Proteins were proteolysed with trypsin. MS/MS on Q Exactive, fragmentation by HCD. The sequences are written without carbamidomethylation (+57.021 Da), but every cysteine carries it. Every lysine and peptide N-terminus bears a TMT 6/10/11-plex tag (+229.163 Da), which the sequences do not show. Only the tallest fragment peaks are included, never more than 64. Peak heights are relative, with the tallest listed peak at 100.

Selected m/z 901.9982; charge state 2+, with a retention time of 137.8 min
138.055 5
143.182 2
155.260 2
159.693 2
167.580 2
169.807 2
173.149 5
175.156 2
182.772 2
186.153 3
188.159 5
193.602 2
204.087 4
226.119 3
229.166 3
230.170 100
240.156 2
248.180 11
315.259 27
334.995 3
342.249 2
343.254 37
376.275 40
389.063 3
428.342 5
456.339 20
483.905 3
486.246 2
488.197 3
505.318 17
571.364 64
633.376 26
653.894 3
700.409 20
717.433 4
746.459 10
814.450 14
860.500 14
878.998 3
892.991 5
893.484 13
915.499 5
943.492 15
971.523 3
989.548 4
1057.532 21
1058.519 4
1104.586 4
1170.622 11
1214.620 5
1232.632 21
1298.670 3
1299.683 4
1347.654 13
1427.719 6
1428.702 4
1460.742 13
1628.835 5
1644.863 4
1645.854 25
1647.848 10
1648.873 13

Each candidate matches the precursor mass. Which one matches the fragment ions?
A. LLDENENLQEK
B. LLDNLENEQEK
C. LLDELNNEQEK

Result: A, LLDENENLQEK.

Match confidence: 99%
Annotation:
230.17: intact tag
571.36: b3
376.28: y1
343.25: b1
315.26: a1
633.38: y3
1057.53: b7
1232.63: y8
456.34: b2
700.41: b4
505.32: y2
943.49: b6
860.50: y5
814.45: b5
893.48: parent-NH3 2+
1347.65: y9
1460.74: y10
1170.62: b8
746.46: y4
1427.72: b10
915.50: a6
428.34: a2
892.99: parent-H2O 2+
1214.62: y8-H2O
989.55: y6
1299.68: b9 M+1
1298.67: b9